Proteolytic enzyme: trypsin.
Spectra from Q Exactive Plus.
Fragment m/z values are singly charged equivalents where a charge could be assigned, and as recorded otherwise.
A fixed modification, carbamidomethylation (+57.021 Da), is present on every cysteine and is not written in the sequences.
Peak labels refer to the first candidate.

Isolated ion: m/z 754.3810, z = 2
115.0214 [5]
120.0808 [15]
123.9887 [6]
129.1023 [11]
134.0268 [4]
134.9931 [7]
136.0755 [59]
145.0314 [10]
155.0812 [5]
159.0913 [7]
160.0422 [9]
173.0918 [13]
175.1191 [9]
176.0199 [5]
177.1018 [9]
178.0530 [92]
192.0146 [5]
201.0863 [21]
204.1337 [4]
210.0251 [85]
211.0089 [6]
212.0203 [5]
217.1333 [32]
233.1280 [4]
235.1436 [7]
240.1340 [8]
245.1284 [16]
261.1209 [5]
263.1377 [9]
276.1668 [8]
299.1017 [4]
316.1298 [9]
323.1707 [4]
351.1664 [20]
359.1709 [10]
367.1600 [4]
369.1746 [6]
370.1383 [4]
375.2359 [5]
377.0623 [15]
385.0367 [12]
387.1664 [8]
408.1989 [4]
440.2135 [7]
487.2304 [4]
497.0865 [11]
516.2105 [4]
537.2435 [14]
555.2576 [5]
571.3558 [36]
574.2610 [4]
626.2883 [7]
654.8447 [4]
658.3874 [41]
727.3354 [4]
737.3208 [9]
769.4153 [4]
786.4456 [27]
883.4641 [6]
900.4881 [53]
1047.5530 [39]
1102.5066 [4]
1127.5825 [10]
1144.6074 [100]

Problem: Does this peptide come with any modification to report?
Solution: None.

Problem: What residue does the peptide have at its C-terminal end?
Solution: Arginine, written R.

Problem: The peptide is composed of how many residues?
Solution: 13 amino acid residues.

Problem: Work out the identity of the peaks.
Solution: 175.1191 (y_1 +R), 276.1668 (y_2 +T), 375.2359 (y_3 +V), 571.3558 (y_5 +PV), 658.3874 (y_6 +S), 786.4456 (y_7 +Q), 900.4881 (y_8 +N), 1047.5530 (y_9 +F), 1144.6074 (y_10 +P), 201.0863 (b_2 +AE), 769.4153 (y_7-NH3), 883.4641 (y_8-NH3), 1127.5825 (y_10-NH3), 173.0918 (a_2), 217.1333 (int(PF-CO)), 233.1280 (int(YP-CO)), 245.1284 (int(PF)), 261.1209 (int(YP)), 359.1709 (int(PFN)), 487.2304 (int(PFNQ)), 574.2610 (int(PFNQS)), 120.0808 (imm F), 136.0755 (imm Y)

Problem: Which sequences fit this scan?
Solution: AEYPFNQSPVVTR 0.99

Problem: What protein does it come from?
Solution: Secreted Ly-6/uPAR-related protein 1 (SLURP1, P55000), residues 59 to 71.

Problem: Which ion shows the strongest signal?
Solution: The signal at m/z 1144.6074 is annotated y_10: the last 10 residues (PFNQSPVVTR), charge 1+.

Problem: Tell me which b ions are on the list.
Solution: b2.